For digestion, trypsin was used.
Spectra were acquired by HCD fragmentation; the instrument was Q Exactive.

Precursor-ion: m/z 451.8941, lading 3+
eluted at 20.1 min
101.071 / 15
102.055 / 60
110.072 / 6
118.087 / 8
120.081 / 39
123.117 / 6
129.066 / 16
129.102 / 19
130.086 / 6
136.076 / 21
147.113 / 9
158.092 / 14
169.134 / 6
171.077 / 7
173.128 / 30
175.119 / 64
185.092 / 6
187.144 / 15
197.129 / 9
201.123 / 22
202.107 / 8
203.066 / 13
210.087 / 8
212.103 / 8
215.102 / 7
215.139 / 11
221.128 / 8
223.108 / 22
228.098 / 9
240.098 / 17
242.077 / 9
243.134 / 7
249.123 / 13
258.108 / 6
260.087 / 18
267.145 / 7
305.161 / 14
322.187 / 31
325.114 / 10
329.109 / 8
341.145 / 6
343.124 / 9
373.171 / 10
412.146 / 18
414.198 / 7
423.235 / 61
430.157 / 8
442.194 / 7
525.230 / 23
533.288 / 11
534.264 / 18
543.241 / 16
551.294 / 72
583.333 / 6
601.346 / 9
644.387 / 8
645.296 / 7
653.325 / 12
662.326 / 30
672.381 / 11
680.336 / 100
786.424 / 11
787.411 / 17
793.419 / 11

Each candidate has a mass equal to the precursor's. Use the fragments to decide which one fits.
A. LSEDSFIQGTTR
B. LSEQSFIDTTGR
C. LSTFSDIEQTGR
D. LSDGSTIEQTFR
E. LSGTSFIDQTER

D, i.e. LSDGSTIEQTFR. Matched fragment ions of the b and y series: 2 for A, 2 for B, 2 for C, 8 for D and 2 for E.

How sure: confident, 99%
Explained peaks: 101.071 is imm Q, 102.055 is imm E, 120.081 is imm F, 158.092 is y1-NH3, 173.128 is a2, 175.119 is y1, 187.144 is internal TI-CO, 197.129 is internal TI-H2O, 201.123 is b2, 203.066 is internal SD, 215.139 is internal TI, 221.128 is internal TF-CO, 240.098 is internal EQ-H2O, 242.077 is internal SDG-H2O, 243.134 is internal IE, 249.123 is internal TF, 258.108 is internal EQ, 260.087 is internal SDG, 267.145 is y4-H2O²⁺, 305.161 is y2-NH3, 322.187 is y2, 373.171 is b4, 414.198 is y11³⁺, 423.235 is y3, 442.194 is b5-H2O, 533.288 is y4-H2O, 534.264 is y4-NH3, 543.241 is b6-H2O, 551.294 is y4, 662.326 is y5-H2O, 680.336 is y5, 793.419 is y6